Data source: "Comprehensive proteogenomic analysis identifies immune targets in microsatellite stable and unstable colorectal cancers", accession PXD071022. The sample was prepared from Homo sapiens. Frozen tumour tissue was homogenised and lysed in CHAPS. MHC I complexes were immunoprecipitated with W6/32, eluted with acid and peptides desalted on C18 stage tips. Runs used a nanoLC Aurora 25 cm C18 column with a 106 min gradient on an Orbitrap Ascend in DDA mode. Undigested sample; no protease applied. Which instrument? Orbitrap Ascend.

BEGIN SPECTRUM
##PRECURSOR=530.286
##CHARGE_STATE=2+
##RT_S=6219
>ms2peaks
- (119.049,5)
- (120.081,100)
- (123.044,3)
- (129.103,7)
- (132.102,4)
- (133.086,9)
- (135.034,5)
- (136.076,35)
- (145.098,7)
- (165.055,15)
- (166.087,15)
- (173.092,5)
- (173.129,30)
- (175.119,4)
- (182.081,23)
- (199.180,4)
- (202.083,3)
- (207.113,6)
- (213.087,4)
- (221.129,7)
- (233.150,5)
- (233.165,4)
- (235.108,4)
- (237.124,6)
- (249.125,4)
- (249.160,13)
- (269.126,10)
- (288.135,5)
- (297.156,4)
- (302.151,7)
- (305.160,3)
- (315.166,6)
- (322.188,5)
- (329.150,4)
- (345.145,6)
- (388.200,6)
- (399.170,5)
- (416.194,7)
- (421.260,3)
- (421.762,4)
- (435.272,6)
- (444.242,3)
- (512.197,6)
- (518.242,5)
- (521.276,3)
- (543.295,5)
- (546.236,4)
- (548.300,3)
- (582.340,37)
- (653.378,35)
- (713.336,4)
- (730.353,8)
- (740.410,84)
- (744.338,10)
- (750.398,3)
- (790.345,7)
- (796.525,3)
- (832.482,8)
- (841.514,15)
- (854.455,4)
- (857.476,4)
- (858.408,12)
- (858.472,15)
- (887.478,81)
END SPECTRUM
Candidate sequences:
#1 ATFSAFIFR - almost certain
Mods: none | Molecular formula: C52H74N12O12 | Calculated monoisotopic mass: 1058.5549 Da | Explained intensity: 52% | Backbone bonds with an ion: 7 of 8 | Precursor neutral mass: 1058.557 Da
Fragment matches: 175.12 = y(1)+; 322.19 = y(2)+; 435.27 = y(3)+; 582.34 = y(4)+; 653.38 = y(5)+; 740.41 = y(6)+; 887.48 = y(7)+; 444.24 = y(7)++; 173.09 = b(2)+; 305.16 = y(2)-NH3+; 302.15 = b(3)-H2O+; 145.10 = a(2)+; 521.28 = parent-H2O++; 207.11 = internal FS-CO; 221.13 = internal TF-CO; 235.11 = internal FS; 249.13 = internal TF; 120.08 = F immonium